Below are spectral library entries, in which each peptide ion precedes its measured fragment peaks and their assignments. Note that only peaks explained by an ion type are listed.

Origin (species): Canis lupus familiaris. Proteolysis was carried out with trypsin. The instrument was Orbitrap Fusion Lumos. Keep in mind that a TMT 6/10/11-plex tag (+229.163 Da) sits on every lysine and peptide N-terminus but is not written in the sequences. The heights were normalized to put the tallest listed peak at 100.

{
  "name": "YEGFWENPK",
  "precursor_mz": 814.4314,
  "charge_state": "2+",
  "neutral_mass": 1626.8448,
  "mzs": [230.170, 376.276, 393.233, 473.330, 494.282, 522.277, 579.297, 587.372, 698.375, 716.416, 726.369, 884.457, 912.447, 1041.488, 1155.528],
  "intensities": [100, 33, 16, 56, 14, 23, 18, 21, 23, 20, 20, 12, 22, 32, 25],
  "ion": ["whole tag", "y1", "b1", "y2", "a2", "b2", "b3", "y3", "a4", "y4", "b4", "a5", "b5", "b6", "b7"]
}
Posterior probability: 99%

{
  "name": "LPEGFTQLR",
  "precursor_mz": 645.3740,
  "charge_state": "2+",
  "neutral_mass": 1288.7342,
  "mzs": [120.081, 175.119, 227.103, 230.113, 230.170, 315.259, 343.254, 474.252, 569.350, 626.372, 660.296, 721.401, 773.442, 850.444, 874.486, 929.490, 930.470, 947.495, 1002.548],
  "intensities": [7, 18, 5, 5, 100, 38, 37, 6, 6, 12, 6, 20, 10, 11, 7, 5, 8, 93, 8],
  "ion": ["F immonium", "y1", "internal PE", "internal TQ", "whole tag", "a1", "b1", "y8(2+)", "b3", "b4", "internal PEGFTQ", "y6", "b5", "y7", "b6", "y8-18", "y8-17", "y8", "b7"]
}
Posterior probability: 99%

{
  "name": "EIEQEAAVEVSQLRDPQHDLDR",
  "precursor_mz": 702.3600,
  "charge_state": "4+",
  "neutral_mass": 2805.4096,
  "mzs": [101.071, 102.055, 110.071, 175.119, 201.123, 229.118, 230.170, 240.097, 258.109, 300.155, 359.213, 403.230, 440.718, 472.297, 518.258, 601.340, 632.825, 655.318, 729.398, 781.394, 841.411, 858.441, 880.427, 912.455, 929.478, 964.005, 1000.515, 1039.519, 1099.588, 1134.538, 1392.706, 1479.730, 1578.799, 1689.827, 1707.842, 1806.911, 1877.947, 1948.985],
  "intensities": [6, 21, 8, 44, 9, 14, 24, 9, 10, 9, 26, 42, 7, 55, 10, 100, 8, 15, 70, 10, 10, 64, 89, 8, 33, 18, 39, 10, 11, 8, 9, 40, 47, 17, 93, 47, 50, 23],
  "ion": ["Q immonium", "E immonium", "H immonium", "y1", "internal VE-28", "internal VE", "whole tag", "internal EQ-18", "internal EQ", "internal AVE", "b1", "y3", "y7(2+)", "b2", "y4", "b3", "y10(2+)", "y5", "b4", "y13-17(2+)", "b5-17", "b5", "y7", "b6-17", "b6", "b15(2+)", "b7", "y18(2+)", "b8", "y9-17", "y11", "y12", "y13", "y14-18", "y14", "y15", "y16", "y17"]
}
Posterior probability: 99%